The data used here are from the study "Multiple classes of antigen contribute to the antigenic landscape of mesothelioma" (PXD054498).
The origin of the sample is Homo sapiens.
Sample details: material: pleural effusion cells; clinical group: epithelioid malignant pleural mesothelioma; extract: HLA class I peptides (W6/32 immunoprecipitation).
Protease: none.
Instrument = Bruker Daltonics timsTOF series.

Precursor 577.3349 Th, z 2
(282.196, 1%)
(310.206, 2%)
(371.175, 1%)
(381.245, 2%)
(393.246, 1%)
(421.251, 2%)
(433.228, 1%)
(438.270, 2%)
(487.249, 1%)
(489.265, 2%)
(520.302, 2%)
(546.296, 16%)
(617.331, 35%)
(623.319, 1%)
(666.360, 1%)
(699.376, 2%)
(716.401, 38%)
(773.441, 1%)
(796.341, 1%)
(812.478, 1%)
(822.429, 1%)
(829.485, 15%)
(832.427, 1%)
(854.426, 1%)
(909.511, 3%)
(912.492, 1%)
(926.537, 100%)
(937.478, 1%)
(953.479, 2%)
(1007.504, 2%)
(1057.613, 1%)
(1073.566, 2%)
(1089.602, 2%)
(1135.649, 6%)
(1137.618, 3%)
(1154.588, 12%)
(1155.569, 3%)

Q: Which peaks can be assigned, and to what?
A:
  546.30 y5
  617.33 y6 +A
  716.40 y7 +V
  829.49 y8 +L
  926.54 y9 +P
  438.27 b4
  699.38 y7-NH3
  909.51 y9-NH3
  310.21 VPL internal
  381.25 PLVA internal

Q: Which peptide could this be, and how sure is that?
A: QVPLVAGTVNR
Reliability: 99%

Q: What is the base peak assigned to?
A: m/z 926.537, ion y9, the last 9 residues (PLVAGTVNR), charge 1+.

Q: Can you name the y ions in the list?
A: y5, y6, y7, y8 and y9.

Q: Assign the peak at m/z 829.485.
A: The ion y8 accounts for m/z 829.485: the last 8 residues (LVAGTVNR), charge 1+.